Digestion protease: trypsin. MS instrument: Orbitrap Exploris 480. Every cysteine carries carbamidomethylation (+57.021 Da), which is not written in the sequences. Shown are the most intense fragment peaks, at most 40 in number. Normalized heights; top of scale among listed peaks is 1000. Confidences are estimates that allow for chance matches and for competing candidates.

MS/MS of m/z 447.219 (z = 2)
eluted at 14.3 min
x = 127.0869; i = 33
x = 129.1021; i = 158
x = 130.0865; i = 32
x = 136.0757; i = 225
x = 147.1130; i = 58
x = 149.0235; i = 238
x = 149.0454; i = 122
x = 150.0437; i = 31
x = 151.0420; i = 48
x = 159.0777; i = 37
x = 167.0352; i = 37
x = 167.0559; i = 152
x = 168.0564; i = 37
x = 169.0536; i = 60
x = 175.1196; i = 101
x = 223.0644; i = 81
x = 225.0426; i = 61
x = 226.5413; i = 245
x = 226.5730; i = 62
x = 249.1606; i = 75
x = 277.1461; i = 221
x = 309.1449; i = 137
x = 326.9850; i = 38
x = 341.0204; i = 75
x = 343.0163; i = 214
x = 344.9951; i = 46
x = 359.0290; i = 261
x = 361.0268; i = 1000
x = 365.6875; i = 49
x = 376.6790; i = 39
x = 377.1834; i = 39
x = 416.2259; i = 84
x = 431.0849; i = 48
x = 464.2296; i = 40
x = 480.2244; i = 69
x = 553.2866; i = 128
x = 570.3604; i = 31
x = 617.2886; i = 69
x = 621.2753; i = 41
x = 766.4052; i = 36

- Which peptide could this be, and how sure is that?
  YLHGM[Oxidation]TR (confident, 98%)

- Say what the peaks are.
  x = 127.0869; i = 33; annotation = unknown
x = 129.1021; i = 158; annotation = unknown
x = 130.0865; i = 32; annotation = unknown
x = 136.0757; i = 225; annotation = immonium Y
x = 147.1130; i = 58; annotation = unknown
x = 149.0235; i = 238; annotation = unknown
x = 149.0454; i = 122; annotation = unknown
x = 150.0437; i = 31; annotation = unknown
x = 151.0420; i = 48; annotation = unknown
x = 159.0777; i = 37; annotation = unknown
x = 167.0352; i = 37; annotation = unknown
x = 167.0559; i = 152; annotation = unknown
x = 168.0564; i = 37; annotation = unknown
x = 169.0536; i = 60; annotation = unknown
x = 175.1196; i = 101; annotation = y(1)
x = 223.0644; i = 81; annotation = unknown
x = 225.0426; i = 61; annotation = unknown
x = 226.5413; i = 245; annotation = unknown
x = 226.5730; i = 62; annotation = unknown
x = 249.1606; i = 75; annotation = a(2)
x = 277.1461; i = 221; annotation = y(5)-CH4SO++
x = 309.1449; i = 137; annotation = y(5)++
x = 326.9850; i = 38; annotation = unknown
x = 341.0204; i = 75; annotation = unknown
x = 343.0163; i = 214; annotation = unknown
x = 344.9951; i = 46; annotation = unknown
x = 359.0290; i = 261; annotation = unknown
x = 361.0268; i = 1000; annotation = unknown
x = 365.6875; i = 49; annotation = y(6)++
x = 376.6790; i = 39; annotation = unknown
x = 377.1834; i = 39; annotation = unknown
x = 416.2259; i = 84; annotation = y(4)-CH4SO
x = 431.0849; i = 48; annotation = unknown
x = 464.2296; i = 40; annotation = unknown
x = 480.2244; i = 69; annotation = y(4)
x = 553.2866; i = 128; annotation = y(5)-CH4SO
x = 570.3604; i = 31; annotation = unknown
x = 617.2886; i = 69; annotation = y(5)
x = 621.2753; i = 41; annotation = unknown
x = 766.4052; i = 36; annotation = unknown

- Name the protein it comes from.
  Pyruvate decarboxylase (DAEQUDRAFT_721483, A0A165TUK4, Daedalea quercina), residues 512 to 518; number of other genes with the same peptide: 1.